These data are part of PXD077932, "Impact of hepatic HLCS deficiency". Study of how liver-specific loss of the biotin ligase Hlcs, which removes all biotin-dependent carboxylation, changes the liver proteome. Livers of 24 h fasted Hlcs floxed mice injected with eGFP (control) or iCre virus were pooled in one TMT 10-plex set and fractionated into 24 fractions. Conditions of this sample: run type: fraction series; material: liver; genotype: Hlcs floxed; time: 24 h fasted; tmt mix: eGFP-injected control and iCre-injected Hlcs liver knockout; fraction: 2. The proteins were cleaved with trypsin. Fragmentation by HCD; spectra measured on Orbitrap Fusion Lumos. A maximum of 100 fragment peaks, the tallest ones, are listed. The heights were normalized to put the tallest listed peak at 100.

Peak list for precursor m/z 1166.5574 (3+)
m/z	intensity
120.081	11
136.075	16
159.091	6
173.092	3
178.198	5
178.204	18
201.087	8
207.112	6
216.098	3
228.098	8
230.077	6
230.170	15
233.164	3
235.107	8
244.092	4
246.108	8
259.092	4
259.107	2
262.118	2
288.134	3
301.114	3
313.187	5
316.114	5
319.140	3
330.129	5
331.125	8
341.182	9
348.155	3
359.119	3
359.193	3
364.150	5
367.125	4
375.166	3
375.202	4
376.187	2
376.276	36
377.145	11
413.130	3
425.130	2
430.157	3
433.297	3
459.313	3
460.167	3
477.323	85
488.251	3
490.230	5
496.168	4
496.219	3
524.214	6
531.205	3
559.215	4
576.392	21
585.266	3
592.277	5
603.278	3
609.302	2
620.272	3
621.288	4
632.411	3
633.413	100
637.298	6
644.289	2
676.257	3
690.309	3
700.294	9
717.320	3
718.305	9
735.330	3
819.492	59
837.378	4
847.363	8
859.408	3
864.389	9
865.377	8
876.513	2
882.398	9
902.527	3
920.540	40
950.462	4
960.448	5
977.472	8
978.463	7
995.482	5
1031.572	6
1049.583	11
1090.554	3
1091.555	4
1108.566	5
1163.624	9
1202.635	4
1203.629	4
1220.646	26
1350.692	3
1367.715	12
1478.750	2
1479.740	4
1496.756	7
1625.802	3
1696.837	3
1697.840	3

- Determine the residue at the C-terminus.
  K (lysine).

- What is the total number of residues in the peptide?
  29 residues in total.

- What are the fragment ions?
  y1 +K(tmt) at 376.276 | y2 +T at 477.323 | y3 +V at 576.392 | y4 +G at 633.413 | y5 +W at 819.492 | y6 +T at 920.540 | y7 +E at 1049.583 | y8 +N at 1163.624 | y9 +G at 1220.646 | y10 +F at 1367.715 | y11 +E at 1496.756 | y12 +E at 1625.802 | y13 +A at 1696.837 | b3 +SGT at 246.108 | b4 +I at 359.193 | b6 +FD at 621.288 | b7 +N at 735.330 | b8 +F at 882.398 | b9 +L at 995.482 | b10 +I at 1108.566 | y2-H2O at 459.313 | y6-H2O at 902.527 | y7-H2O at 1031.572 | y9-H2O at 1202.635 | y9-NH3 at 1203.629 | y10-NH3 at 1350.692 | y11-H2O at 1478.750 | y11-NH3 at 1479.740 | b3-H2O at 228.098 | b4-H2O at 341.182 | b5-H2O at 488.251 | b6-H2O at 603.278 | b7-H2O at 717.320 | b7-NH3 at 718.305 | b8-H2O at 864.389 | b8-NH3 at 865.377 | b9-H2O at 977.472 | b9-NH3 at 978.463 | b10-H2O at 1090.554 | int(EA-CO) at 173.092 | int(EA) at 201.087 | int(AY-CO) at 207.112 | int(TN) at 216.098 | int(DN) at 230.077 | int(AY) at 235.107 | int(NE) at 244.092 | int(EE) at 259.092 | int(NF) at 262.118 | int(TW) at 288.134 | int(GNE) at 301.114 | int(DEA) at 316.114 | int(FGN) at 319.140 | int(AEE) at 330.129 | int(TND) at 331.125 | int(NDE) at 359.119 | int(EAY) at 364.150 | int(NFL) at 375.202 | int(IFD) at 376.187 | int(FDN) at 377.145 | int(NDEA) at 430.157 | int(TNDE) at 460.167 | int(IFDN) at 490.230 | int(FDNF) at 524.214 | immonium F at 120.081 | immonium Y at 136.075 | immonium W at 159.091 | tag ion at 230.170 | b10-H2O 13C at 1091.555 | y13 13C at 1697.840

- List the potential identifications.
  SGTIFDNFLITNDEAYAEEFGNETWGVTK(tmt)
Confidence: 99%

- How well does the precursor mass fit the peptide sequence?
  The theoretical value, m/z 1166.5577, yields a relative error of -0.3 ppm.